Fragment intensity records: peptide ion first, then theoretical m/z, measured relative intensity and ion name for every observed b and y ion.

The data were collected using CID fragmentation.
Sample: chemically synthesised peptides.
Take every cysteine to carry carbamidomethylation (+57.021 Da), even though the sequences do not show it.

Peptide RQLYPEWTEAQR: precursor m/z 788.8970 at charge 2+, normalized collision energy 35
285.17 8 b2
303.18 4 y2
374.21 76 y3
398.25 15 b3
487.25 2 b7^2
503.26 8 y4
508.74 5 y8^2
537.77 3 b8^2
561.31 86 b4
590.28 4 y9^2
602.29 2 b9^2
604.30 11 y5
637.81 2 b10^2
658.37 15 b5
701.84 7 b11^2
710.85 4 y11^2
790.38 2 y6
919.43 5 y7
973.49 30 b7
1016.48 90 y8
1074.54 17 b8
1179.54 30 y9
1203.58 100 b9
1274.62 25 b10
1292.63 36 y10
1402.68 52 b11
1420.69 62 y11

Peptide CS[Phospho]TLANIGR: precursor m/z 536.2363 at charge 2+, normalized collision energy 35
175.12 10 y1
230.14 11 y4^2
232.14 57 y2
265.66 3 y5^2
322.20 5 y6^2
328.04 12 b2
345.22 38 y3
372.72 3 y7^2
429.08 12 b3
456.22 9 y8^2
459.27 72 y4
530.30 100 y5
542.17 3 b4
613.21 10 b5
643.39 38 y6
727.25 14 b6
744.44 20 y7
840.33 10 b7
897.35 4 b8
911.43 1 y8

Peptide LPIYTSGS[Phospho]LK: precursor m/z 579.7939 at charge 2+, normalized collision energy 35
211.14 17 b2
260.20 7 y2
324.23 16 b3
336.65 1 y6^2
418.18 2 y7^2
427.20 3 y3
474.73 100 y8^2
484.22 4 y4
487.29 17 b4
523.25 83 y9^2
571.25 90 y5
588.34 2 b5
672.30 36 y6
675.37 3 b6
732.39 2 b7
835.36 41 y7
899.39 1 b8
948.44 25 y8
1012.48 1 b9
1045.50 6 y9

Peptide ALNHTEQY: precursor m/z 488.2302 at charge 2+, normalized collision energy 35
182.08 49 y1
299.17 4 b3
310.14 13 y2
333.66 2 b6^2
397.69 66 b7^2
436.23 7 b4
439.18 1 y3
452.71 3 y7^2
537.28 3 b5
540.23 5 y4
666.32 26 b6
677.29 7 y5
791.33 8 y6
794.38 100 b7

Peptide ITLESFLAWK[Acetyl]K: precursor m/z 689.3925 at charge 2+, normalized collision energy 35
215.14 7 b2
317.22 32 y2
328.22 2 b3
344.21 4 y5^2
457.27 18 b4
461.26 2 y7^2
503.30 100 y3
525.78 9 y8^2
544.30 8 b5
574.33 83 y4
582.33 39 y9^2
632.85 10 y10^2
804.45 26 b7
834.49 29 y6
875.49 35 b8
921.52 60 y7
1050.56 33 y8
1061.57 19 b9
1163.65 42 y9
1231.67 34 b10
1264.69 3 y10

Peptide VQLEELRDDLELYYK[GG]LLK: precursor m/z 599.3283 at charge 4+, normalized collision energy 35
228.13 6 b2
260.20 5 y2
341.22 2 b3
373.28 5 y3
389.74 6 y5^2
395.23 1 y8^3
470.26 3 b4
471.28 12 y6^2
492.26 2 b8^2
509.61 2 y11^3
527.82 8 y7^2
549.77 8 b9^2
561.64 6 y12^3
592.34 2 y8^2
606.32 4 b10^2
615.42 12 y4
642.35 2 y14^3
648.88 3 y9^2
670.84 15 b11^2
674.68 3 b15^3
685.36 11 y15^3
706.40 2 y10^2
712.39 4 b6
723.06 100 y16^3
727.38 22 b12^2
750.07 13 b17^3
763.91 2 y11^2
765.75 13 y17^3
778.48 22 y5
808.91 6 b13^2
868.49 1 b7
890.44 1 b14^2
898.50 2 y13^2
941.55 8 y6
963.02 6 y14^2
1011.51 6 b15^2
1027.54 2 y15^2
1054.63 1 y7
1068.05 1 b16^2
1098.54 1 b9

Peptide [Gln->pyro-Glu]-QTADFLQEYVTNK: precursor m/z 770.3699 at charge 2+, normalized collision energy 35
261.16 9 y2
284.12 2 b3
362.20 72 y3
399.15 35 b4
461.27 37 y4
546.22 84 b5
571.30 4 y9^2
624.34 54 y5
628.81 14 y10^2
659.30 78 b6
664.33 9 y11^2
714.85 3 y12^2
753.38 76 y6
787.36 11 b7
881.44 100 y7
916.40 57 b8
994.52 44 y8
1079.47 43 b9
1141.59 12 y9
1178.54 82 b10
1279.58 16 b11
1393.63 4 b12

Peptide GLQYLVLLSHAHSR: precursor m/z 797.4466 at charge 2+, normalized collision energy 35
262.15 3 y2
299.17 5 b3
399.21 12 y3
460.76 2 y8^2
462.23 7 b4
470.25 21 y4
510.29 2 y9^2
562.83 1 b10^2
566.83 6 y10^2
575.32 17 b5
607.31 45 y5
648.36 17 y11^2
666.87 1 b12^2
674.39 25 b6
694.34 100 y6
710.39 2 b13^2
712.39 31 y12^2
768.94 2 y13^2
787.47 32 b7
807.42 56 y7
900.56 19 b8
920.51 88 y8
987.59 11 b9
1019.57 65 y9
1124.65 7 b10
1132.66 21 y10
1195.68 18 b11
1295.72 12 y11
1332.74 11 b12
1419.77 5 b13

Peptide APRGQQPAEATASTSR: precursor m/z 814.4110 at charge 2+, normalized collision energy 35
262.15 5 y2
325.20 8 b3
382.22 5 b4
403.72 3 b8^2
447.22 3 y9^2
450.23 5 y4
510.28 8 b5
521.27 8 y5
559.78 3 y11^2
622.32 3 y6
623.80 3 y12^2
633.32 2 b13^2
638.34 23 b6
652.32 5 y13^2
693.35 46 y7
727.36 3 b15^2
730.37 65 y14^2
735.39 14 b7
778.89 8 y15^2
806.43 100 b8
893.43 6 y9
935.47 37 b9
990.49 75 y10
1006.51 14 b10
1107.55 6 b11
1118.54 17 y11
1178.59 12 b12
1246.60 5 y12
1265.62 8 b13
1303.62 40 y13
1453.70 6 b15

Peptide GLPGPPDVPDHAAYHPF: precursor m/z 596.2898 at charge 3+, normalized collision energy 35
263.14 9 y2
325.19 9 b4
422.24 4 b5
577.27 43 y10^2
634.32 9 b7
683.31 9 y12^2
731.84 100 y13^2
733.39 22 b8
760.35 30 y14^2
762.87 22 b15^2
808.88 22 y15^2

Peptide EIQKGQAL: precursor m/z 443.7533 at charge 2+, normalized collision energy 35
132.10 22 y1
203.14 100 y2
243.13 22 b2
322.69 37 y6^2
331.20 7 y3
371.19 22 b3
378.21 67 b7^2
379.23 74 y7^2
388.22 78 y4
499.29 22 b4
516.31 59 y5
556.31 4 b5
644.37 37 y6
684.37 19 b6
755.40 15 b7